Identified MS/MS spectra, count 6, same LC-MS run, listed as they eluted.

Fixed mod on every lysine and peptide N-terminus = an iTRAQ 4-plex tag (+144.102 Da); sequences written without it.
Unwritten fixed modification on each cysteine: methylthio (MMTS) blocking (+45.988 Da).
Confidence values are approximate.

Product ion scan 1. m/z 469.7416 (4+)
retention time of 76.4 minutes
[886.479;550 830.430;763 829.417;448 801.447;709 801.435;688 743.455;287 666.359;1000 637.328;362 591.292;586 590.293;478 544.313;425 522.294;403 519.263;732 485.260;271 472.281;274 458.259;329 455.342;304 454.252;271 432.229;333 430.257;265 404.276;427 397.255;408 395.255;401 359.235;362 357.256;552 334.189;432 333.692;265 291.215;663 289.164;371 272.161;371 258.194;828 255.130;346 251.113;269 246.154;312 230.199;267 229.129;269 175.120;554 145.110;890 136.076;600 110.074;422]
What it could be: {"IHVDGYVASSIATENR": 0.90}
Explained intensity: 33%
Cleavages seen: 7 of 15
Ions assigned: 175.120 y1 +R, 289.164 y2 +N, 519.263 y4 +TE, 590.293 y5 +A, 258.194 b1 +I, 395.255 b2 +H, 333.692 b5 2+ +VDG, 230.199 a1, 272.161 int. SIA, 110.074 imm. H, 136.076 imm. Y, 145.110 whole tag

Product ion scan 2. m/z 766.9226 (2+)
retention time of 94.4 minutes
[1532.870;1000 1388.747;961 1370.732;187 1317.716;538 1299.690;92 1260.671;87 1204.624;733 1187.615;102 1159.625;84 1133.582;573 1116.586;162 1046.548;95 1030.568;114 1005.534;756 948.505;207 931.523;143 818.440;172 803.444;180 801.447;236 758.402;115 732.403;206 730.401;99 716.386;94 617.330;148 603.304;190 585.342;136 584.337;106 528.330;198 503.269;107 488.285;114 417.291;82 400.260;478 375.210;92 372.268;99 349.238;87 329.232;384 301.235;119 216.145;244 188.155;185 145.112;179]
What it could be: {"ALAQGFALNQISR": 0.99}
Explained intensity: 63%
Cleavages seen: 9 of 12
Ions assigned: 617.330 y5, 730.401 y6 +L, 801.447 y7 +A, 948.505 y8 +F, 1005.534 y9 +G, 503.269 y9 2+, 1133.582 y10 +Q, 1204.624 y11 +A, 1317.716 y12 +L, 216.145 b1 +A, 329.232 b2 +L, 400.260 b3 +A, 528.330 b4 +Q, 585.342 b5 +G, 732.403 b6 +F, 803.444 b7 +A, 1030.568 b9 +LN, 1116.586 y10-NH3, 1187.615 y11-NH3, 1299.690 y12-H2O, 188.155 a1, 301.235 a2, 372.268 a3, 758.402 precursor-NH3 2+

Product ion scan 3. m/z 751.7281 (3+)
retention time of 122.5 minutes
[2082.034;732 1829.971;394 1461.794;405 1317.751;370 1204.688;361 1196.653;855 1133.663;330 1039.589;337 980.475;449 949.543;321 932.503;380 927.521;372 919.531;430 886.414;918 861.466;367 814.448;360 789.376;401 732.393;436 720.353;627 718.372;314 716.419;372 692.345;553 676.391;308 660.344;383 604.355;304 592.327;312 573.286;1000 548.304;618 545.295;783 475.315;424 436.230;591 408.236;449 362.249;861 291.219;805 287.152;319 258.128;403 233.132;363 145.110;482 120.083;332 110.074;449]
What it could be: {"AGYHFPYLLDAEQEIAK": 0.99}
Explained intensity: 39%
Cleavages seen: 8 of 16
Ions assigned: 291.219 y1 +K, 362.249 y2 +A, 861.466 y6, 932.503 y7 +A, 436.230 b3 +AGY, 573.286 b4 +H, 287.152 b4 2+, 720.353 b5 +F, 980.475 b7 +PY, 408.236 a3, 545.295 a4, 120.083 imm. F, 145.110 whole tag

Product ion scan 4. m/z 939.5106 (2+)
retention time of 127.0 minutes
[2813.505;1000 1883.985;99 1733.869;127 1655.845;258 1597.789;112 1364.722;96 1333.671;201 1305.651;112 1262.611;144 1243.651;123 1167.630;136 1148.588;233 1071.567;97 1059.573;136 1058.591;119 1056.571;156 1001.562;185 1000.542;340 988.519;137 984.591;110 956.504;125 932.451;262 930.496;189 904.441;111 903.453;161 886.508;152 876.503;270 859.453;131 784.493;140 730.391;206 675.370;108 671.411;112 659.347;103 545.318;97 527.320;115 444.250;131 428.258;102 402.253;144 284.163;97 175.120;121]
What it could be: {"TVTVANFAAELGVTNAR": 0.90}
Explained intensity: 23%
Cleavages seen: 6 of 16
Ions assigned: 175.120 y1 +R, 859.453 y8, 930.496 y9 +A, 1262.611 y12 +NFA, 1333.671 y13 +A, 1148.588 b10, 428.258 b3-H2O, 527.320 b4-H2O, 1001.562 b9-H2O, 1243.651 b11-H2O

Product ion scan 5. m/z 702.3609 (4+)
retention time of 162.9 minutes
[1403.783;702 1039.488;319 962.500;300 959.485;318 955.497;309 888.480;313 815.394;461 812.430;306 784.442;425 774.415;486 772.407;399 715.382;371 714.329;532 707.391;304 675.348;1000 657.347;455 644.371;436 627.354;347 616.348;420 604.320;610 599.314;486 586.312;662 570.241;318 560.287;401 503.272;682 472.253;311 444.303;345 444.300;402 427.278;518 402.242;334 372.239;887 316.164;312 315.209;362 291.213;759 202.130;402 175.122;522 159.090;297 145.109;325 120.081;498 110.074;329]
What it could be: {"GLGMTAVVDAEDRVVGIFTDGDLRR": 0.90}
Explained intensity: 50%
Cleavages seen: 9 of 24
Ions assigned: 444.303 y3 +LRR, 616.348 y5 +GD, 812.430 y22 3+, 202.130 b1 +G, 315.209 b2 +L, 372.239 b3 +G, 503.272 b4 +M, 604.320 b5 +T, 675.348 b6 +A, 774.415 b7 +V, 427.278 y3-NH3, 599.314 y5-NH3, 815.394 y7-NH3, 586.312 b5-H2O, 657.347 b6-H2O, 120.081 imm. F, 145.109 whole tag

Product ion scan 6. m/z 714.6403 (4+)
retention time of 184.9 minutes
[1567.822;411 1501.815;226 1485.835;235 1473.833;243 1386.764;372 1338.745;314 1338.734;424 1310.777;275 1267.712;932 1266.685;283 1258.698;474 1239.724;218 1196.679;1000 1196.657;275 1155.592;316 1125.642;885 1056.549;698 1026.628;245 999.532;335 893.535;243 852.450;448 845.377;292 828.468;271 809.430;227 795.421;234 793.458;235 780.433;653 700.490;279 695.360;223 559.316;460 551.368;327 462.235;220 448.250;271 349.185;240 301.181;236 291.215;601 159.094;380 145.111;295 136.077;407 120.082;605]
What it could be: {"LGLRPEPFAAAAYQFWLGGDFIK": 0.90}
Explained intensity: 46%
Cleavages seen: 9 of 22
Ions assigned: 291.215 y1 +K, 551.368 y3 +FI, 780.433 y6 +GGD, 893.535 y7 +L, 1125.642 b9, 1196.679 b10 +A, 1267.712 b11 +A, 1338.745 b12 +A, 1501.815 b13 +Y, 793.458 b6-NH3, 1239.724 a11, 120.082 imm. F, 136.077 imm. Y, 159.094 imm. W

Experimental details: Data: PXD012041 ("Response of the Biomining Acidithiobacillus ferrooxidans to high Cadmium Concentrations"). The sample originates from Acidithiobacillus ferrooxidans ATCC 53993. Recorded for this sample: strain: ATCC 53993; material: cells; itraq mix: control (114), adapted to 100 mM CdSO4 (115), 60 min shock in 75 mM CdSO4 (116). Enzyme: trypsin. The instrument used was TripleTOF 5600.